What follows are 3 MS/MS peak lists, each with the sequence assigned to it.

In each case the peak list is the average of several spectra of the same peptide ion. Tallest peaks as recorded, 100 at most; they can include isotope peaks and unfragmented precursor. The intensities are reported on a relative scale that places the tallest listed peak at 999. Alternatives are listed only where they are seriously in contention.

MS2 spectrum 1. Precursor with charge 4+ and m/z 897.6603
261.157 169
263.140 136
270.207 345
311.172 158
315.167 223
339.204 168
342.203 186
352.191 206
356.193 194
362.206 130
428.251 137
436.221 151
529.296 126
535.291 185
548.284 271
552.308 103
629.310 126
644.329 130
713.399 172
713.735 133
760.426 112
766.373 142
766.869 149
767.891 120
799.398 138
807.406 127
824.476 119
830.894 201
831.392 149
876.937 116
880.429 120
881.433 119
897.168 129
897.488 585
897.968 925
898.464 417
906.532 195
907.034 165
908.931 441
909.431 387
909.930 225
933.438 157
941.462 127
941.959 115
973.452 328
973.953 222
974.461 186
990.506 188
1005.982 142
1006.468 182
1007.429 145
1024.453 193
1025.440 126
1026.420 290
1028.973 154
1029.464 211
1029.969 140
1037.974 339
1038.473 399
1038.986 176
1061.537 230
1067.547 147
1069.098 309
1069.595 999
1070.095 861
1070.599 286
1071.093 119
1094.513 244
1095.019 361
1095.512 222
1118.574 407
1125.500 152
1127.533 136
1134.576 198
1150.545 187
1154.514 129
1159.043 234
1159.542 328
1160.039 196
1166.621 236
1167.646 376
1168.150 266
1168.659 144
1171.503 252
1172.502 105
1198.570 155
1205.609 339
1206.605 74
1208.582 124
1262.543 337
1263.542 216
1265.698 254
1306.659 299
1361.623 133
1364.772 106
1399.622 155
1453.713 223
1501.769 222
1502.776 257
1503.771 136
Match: VTN(+0.98)LTDYGC(+57.02)FVEIEEGVEGLVHVSEM(+15.99)DWTNK
Assignment confidence: firm
Elemental formula: C156H235N37O56S2; Matched intensity: 40%; Order not shown by the fragments: V1-C9, G19-L20, S24-D27, N30-K31
Marked peaks: y16^2+ = 908.931, y18^2+ M+1 = 1038.473, y16^2+ M+1 = 909.431, y19^2+ M+1 = 1095.019, y18^2+ = 1037.974, y10 = 1262.543, y17^2+ = 973.452, y20^2+ M+1 = 1159.542, y8 = 1026.420, y4 = 548.284, y19^2+ = 1094.513, y20^2+ = 1159.043, y16^2+ M+2 = 909.930, y19^2+ M+2 = 1095.512, y17^2+ M+1 = 973.953, y10 M+1 = 1263.542, y18-H2O^2+ M+1 = 1029.464, y14^2+ = 830.894, y20^2+ M+2 = 1160.039, y20-NH3^2+ = 1150.545, int. VEI = 342.203, y17^2+ M+2 = 974.461, y18-CH4SO^2+ M+1 = 1006.468, y18^2+ M+2 = 1038.986, y2 = 261.157, y10-CH4SO = 1198.570, y18-H2O^2+ = 1028.973, y9 = 1125.500, y14^2+ M+1 = 831.392, y13^2+ M+1 = 766.869, b9-H2O = 1007.429, y13^2+ = 766.373, y18-CH4SO^2+ = 1005.982, y18-H2O^2+ M+2 = 1029.969, y11 = 1361.623, y3 = 362.206, b10-H2O = 1154.514, y17-CH4SO^2+ = 941.462, b9 = 1025.440, y21^2+ = 1208.582, y15^2+ = 880.429, y16-CH4SO^2+ = 876.937, y17-CH4SO^2+ M+1 = 941.959

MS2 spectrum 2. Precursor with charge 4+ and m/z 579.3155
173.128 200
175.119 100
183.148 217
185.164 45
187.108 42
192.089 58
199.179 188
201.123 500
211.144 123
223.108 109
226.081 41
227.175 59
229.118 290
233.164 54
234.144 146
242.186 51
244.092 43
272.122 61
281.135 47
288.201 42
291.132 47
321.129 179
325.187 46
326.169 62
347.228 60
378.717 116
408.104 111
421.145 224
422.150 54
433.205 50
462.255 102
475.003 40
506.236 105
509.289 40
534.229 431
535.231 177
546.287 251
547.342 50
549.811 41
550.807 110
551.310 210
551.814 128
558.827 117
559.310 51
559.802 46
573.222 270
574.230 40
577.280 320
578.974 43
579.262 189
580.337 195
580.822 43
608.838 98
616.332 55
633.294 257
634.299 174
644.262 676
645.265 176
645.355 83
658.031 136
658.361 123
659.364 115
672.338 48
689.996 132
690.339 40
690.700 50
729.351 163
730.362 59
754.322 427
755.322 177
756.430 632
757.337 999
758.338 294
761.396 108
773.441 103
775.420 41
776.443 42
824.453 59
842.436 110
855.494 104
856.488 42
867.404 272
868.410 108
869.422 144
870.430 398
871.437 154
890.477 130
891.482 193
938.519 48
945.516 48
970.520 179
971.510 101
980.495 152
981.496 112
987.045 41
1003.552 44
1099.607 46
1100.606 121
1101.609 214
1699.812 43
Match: VENPNLHDLAIKDVPILNGDK
Assignment confidence: firm
Elemental formula: C102H168N28O33; Matched intensity: 21%; Order not shown by the fragments: V1-E2, P4-L6, H7-I11, P15-I16, N18-K21
Marked peaks: y7 = 756.430, a2 = 201.123, int. PNLHD = 577.280, b2 = 229.118, y5 = 546.287, y9 = 970.520, y18^3+ = 658.031, y18^3+ M+1 = 658.361, y7^2+ = 378.717, y8 = 855.494, y9 M+1 = 971.510, y15^2+ = 824.453, y4 = 433.205, int. PNL = 325.187, y8 M+1 = 856.488, y10^2+ = 549.811

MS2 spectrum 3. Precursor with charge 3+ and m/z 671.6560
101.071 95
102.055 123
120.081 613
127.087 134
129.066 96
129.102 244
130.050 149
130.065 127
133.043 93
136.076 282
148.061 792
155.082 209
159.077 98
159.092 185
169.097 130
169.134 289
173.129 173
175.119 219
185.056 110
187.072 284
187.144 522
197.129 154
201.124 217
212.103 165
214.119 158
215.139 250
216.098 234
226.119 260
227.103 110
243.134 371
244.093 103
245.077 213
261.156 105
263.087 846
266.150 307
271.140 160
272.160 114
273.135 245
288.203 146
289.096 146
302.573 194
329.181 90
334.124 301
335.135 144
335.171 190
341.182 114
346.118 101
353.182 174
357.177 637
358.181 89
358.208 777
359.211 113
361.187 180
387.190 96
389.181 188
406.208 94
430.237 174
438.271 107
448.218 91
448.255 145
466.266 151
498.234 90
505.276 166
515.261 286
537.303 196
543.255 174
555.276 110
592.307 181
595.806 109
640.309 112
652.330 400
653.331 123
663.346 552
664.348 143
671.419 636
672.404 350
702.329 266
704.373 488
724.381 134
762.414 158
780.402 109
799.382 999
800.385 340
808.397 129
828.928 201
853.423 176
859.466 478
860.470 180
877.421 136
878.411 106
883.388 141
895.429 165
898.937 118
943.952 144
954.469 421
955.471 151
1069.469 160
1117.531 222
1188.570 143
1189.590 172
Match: VNGYIC(+57.02)QGFN(+0.98)PVASFPNK
Assignment confidence: good
Could also be: VN(+0.98)GYIC(+57.02)QGFNPVASFPNK - speculative
Same sequence; the site is what is uncertain.
Elemental formula: C91H133N23O27S; Matched intensity: 21%; Order not shown by the fragments: V1-N2, Y4-N10, N17-K18
Marked peaks under the best match: y3 = 358.208, F immonium = 120.081, y6 = 663.346, y8 = 859.466, Y immonium = 136.076, y1-H2O = 129.102, y5 = 592.307, y8 M+1 = 860.470, y8^2+ = 430.237, y4 = 505.276, b3 = 271.140, y7 = 762.414, b2 = 214.119, y6 M+1 = 664.348, y3-NH3 = 341.182, y3 M+1 = 359.211, y2 = 261.156, Q immonium = 101.071, C(cam) immonium = 133.043

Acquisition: Biological source: Escherichia coli. Fragmentation was carried out by HCD.